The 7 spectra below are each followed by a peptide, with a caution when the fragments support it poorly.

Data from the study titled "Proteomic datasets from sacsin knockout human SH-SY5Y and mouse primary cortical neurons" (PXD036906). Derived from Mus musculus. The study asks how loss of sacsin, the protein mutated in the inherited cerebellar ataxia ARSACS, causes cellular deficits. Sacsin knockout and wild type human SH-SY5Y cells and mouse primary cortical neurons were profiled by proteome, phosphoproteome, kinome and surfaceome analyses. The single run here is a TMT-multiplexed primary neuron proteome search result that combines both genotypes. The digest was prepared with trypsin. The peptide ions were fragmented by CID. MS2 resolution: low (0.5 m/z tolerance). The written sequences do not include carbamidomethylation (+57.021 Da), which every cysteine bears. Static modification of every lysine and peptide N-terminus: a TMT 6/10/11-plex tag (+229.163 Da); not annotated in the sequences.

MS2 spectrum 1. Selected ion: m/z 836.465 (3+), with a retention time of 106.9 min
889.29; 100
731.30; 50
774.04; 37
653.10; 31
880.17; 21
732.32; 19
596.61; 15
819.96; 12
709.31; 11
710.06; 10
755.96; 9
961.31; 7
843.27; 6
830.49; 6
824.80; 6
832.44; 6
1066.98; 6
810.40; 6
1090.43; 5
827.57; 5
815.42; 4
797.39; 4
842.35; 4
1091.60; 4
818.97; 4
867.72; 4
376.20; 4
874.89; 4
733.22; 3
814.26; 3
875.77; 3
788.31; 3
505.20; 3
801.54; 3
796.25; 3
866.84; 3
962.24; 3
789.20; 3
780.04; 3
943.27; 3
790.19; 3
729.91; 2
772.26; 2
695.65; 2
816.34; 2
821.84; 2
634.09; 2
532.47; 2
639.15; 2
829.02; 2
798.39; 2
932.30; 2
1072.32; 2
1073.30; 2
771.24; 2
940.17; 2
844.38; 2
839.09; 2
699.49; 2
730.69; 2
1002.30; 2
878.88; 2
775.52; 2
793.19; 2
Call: PLHELIMQLLEETPEEK - high, 99%
Modifications: only the fixed ones
Intensity explained: 66%
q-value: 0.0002
Fragment matches: b13^2 (889.29) | y4 (731.30) | b11^2 (774.04) | b9^2 (653.10) | b13-H2O^2 (880.17) | y4 iso1 (732.32) | b8^2 (596.61) | b10^2 (709.31) | y6 (961.31) | y5 (832.44) | y7 (1090.43) | y7 iso1 (1091.60) | y1 (376.20) | y11^2 (788.31) | y2 (505.20) | y6 iso1 (962.24)

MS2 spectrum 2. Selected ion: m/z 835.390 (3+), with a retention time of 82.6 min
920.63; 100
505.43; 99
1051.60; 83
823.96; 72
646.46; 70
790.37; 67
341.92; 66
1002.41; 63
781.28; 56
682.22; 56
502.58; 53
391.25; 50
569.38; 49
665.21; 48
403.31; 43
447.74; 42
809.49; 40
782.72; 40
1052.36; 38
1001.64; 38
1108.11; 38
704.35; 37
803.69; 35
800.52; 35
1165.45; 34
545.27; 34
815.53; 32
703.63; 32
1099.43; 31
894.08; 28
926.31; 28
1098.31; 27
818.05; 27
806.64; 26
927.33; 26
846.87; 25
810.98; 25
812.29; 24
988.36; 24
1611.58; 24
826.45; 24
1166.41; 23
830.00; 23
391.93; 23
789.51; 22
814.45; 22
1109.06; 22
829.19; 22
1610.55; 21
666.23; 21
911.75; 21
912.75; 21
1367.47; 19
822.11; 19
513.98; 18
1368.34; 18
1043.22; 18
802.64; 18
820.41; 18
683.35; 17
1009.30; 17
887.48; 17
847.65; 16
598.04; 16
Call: EGEHVIDQGD[-18.0106]DGDNFYVIDR - medium, 80% / EGEHVIDQGDD[-18.0106]GDNFYVIDR - very low, 5%
Fragment matches for the leading candidate: b15^2 (920.63) | b7^2 (505.43) | b17^2 (1051.60) | b10^2 (646.46) | b4^2 (341.92) | b16^2 (1002.41) | b5 (781.28) | b4 (682.22) | b5^2 (391.25) | b8^2 (569.38) | y5 (665.21) | y3 (403.31) | b6^2 (447.74) | b18^2 (1108.11) | b19^2 (1165.45) | b3 (545.27) | b11^2 (703.63) | y7 (926.31) | y9 (1098.31) | b14^2 (846.87) | y6 (812.29) | y14 iso1 (1611.58) | y14 (1610.55) | y5 iso1 (666.23) | y12 (1367.47) | y12 iso1 (1368.34) | b4 iso1 (683.35) | b7 (1009.30) | b9^2 or y10-H2O^2 (598.04)

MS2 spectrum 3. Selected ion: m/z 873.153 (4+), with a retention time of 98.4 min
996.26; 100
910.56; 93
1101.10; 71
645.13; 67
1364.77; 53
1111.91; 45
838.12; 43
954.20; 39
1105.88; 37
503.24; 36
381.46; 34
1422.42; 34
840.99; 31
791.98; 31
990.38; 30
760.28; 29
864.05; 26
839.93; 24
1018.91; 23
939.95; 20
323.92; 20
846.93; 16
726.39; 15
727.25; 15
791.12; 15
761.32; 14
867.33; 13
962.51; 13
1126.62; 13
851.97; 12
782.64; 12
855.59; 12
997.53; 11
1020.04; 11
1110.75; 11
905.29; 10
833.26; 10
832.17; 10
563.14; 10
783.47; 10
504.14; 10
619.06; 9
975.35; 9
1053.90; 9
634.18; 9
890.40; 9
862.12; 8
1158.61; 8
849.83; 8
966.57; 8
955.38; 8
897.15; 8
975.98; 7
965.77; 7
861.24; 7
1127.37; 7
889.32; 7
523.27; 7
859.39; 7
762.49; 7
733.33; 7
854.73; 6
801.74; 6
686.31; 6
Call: TGDQEERQDYINLDESEAAAFDDEWRR picked at isotope +2 - high, 99%
Modifications: only the fixed ones
Intensity explained: 48%
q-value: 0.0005
Fragment matches: y24^3 (996.26) | y22^3 (910.56) | b9^2 (645.13) | y22^2 (1364.77) | b14^2 (954.20) | b3 (503.24) | y5^2 (381.46) | b5 (760.28) | b12^2 or y14-H2O^2 (839.93) | y17^2 or b15^2 (1018.91) | y4^2 (323.92) | b10^2 (726.39) | y21^3 (867.33) | y16^2 (962.51) | b17^2 (1126.62) | y15^2 (905.29) | b3 iso1 (504.14) | y10^2 (619.06) | b6 (889.32) | b7^2 (523.27) | y6-NH3 (859.39)

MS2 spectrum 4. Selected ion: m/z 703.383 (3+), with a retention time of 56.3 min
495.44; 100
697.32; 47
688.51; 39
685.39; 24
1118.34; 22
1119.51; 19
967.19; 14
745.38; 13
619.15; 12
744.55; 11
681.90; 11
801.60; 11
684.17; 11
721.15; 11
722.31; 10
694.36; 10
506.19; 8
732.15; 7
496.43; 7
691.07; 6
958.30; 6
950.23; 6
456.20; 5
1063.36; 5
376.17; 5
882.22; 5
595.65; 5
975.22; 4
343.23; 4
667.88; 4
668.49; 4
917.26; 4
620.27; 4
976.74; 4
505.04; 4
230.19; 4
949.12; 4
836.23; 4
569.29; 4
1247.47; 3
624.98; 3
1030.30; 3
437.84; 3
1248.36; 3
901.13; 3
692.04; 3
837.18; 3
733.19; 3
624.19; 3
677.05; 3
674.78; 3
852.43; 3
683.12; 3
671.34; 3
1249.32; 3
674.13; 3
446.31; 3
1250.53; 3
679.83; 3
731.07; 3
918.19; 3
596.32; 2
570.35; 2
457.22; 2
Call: DRFLIDSNGQIITTER picked at isotope +1 - medium, 75% / DRFLIDSN[+0.9840]GQIITTER - very low, 25%
Fragment matches for the leading candidate: b6^2 (495.44) | precursor-H2O^3 (697.32) | b10^2 (688.51) | y10 (1118.34) | y10 iso1 (1119.51) | b15^2 (967.19) | b11^2 (745.38) | y5 (619.15) | b12^2 (801.60) | y13-H2O^2 (721.15) | y4 (506.19) | y6 (732.15) | b8^2 (595.65) | y8 (917.26) | b9 (1247.47) | b9 iso1 (1248.36) | y6 iso1 (733.19) | b9^2 (624.19) | y8 iso1 (918.19)

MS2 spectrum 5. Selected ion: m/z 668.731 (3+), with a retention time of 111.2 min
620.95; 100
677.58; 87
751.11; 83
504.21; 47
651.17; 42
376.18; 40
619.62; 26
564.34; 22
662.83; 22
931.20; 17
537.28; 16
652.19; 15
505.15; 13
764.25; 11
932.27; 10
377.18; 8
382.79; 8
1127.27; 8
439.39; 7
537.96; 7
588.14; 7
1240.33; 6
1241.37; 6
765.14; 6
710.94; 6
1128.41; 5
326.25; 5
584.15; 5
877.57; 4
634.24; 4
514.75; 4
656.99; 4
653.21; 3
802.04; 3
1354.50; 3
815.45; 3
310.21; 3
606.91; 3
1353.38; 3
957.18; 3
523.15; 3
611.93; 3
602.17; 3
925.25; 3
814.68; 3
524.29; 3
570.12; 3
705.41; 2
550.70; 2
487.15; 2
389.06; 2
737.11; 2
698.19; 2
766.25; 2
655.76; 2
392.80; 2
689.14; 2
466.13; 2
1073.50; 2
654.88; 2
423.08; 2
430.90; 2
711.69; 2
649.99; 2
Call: SVGN[+0.9840]TIEPVILFQK - fairly high, 95%
Modifications: deamidation on N4
Intensity explained: 83%
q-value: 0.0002
Fragment matches: b10^2 (620.95) | b11^2 (677.58) | b12^2 (751.11) | y2 (504.21) | y3 (651.17) | y1 (376.18) | b9^2 (564.34) | precursor-H2O^3 (662.83) | b7 (931.20) | y7^2 (537.28) | y3 iso1 (652.19) | y2 iso1 (505.15) | y4 (764.25) | b7 iso1 (932.27) | y1 iso1 (377.18) | y4^2 (382.79) | b9 (1127.27) | b4 (588.14) | b10 (1240.33) | b10 iso1 (1241.37) | y4 iso1 (765.14) | b9 iso1 (1128.41) | y3-NH3 (634.24) | b8^2 (514.75) | b11 (1353.38) | b13^2 (814.68) | b4-H2O (570.12) | y2-NH3 (487.15) | b5 (689.14) | y7 (1073.50)

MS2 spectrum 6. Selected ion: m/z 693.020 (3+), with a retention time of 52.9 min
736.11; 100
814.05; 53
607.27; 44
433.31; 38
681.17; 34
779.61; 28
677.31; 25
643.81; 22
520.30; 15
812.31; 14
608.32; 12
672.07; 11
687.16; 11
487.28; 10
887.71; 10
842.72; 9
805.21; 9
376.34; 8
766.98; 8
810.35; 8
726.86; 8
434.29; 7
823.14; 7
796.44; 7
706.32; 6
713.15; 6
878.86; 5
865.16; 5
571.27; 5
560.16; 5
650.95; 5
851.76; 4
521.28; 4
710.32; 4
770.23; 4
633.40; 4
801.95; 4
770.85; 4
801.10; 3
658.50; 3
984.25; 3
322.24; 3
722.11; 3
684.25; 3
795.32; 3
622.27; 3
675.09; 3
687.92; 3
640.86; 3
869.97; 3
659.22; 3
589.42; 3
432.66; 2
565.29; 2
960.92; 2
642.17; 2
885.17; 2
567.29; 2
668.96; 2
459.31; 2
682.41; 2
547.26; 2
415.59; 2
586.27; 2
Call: QEPEVN[+0.9840]GGSGDAVSSGK - fairly high, 95%
Modifications: deamidation on N6
Intensity explained: 60%
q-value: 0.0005
Fragment matches: b13^2 (736.11) | b15-H2O^2 (814.05) | y4 (607.27) | y2 (433.31) | b14^2 (779.61) | b12-H2O^2 (677.31) | y3 (520.30) | b5 (812.31) | y4 iso1 (608.32) | precursor-H2O^3 (687.16) | b2 (487.28) | y1 (376.34) | y2 iso1 (434.29) | y5 (706.32) | y12^2 (633.40) | a2 (459.31)

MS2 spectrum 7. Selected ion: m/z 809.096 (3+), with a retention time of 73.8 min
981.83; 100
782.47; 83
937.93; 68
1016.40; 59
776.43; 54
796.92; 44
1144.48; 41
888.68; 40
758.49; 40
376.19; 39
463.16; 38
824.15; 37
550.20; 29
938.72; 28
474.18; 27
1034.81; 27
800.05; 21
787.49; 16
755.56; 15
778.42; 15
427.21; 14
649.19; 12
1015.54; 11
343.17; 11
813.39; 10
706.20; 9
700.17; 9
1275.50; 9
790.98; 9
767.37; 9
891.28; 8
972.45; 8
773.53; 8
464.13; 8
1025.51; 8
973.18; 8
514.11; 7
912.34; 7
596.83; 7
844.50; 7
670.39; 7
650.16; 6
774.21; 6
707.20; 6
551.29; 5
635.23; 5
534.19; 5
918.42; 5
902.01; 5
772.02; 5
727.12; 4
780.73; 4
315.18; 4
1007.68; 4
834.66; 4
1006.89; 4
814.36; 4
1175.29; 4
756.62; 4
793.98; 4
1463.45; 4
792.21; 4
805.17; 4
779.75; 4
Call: LMPENPTYGETAIEVSSK picked at isotope +1 - high, 99%
Modifications: only the fixed ones
Intensity explained: 52%
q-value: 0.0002
Fragment matches: b16^2 (981.83) | b15^2 (937.93) | y13-H2O^2 (796.92) | b14^2 (888.68) | b12-H2O^2 (758.49) | y1 (376.19) | y2 (463.16) | b13^2 (824.15) | y3 (550.20) | b2 (474.18) | y5 (778.42) | y4 (649.19) | b1 (343.17) | b4 (700.17) | b12^2 (767.37) | y6 (891.28) | b16-H2O^2 (972.45) | y2 iso1 (464.13) | y9^2 (596.83) | y4 iso1 (650.16) | y3 iso1 (551.29) | y15-H2O^2 (918.42) | a1 (315.18) | b5 (814.36)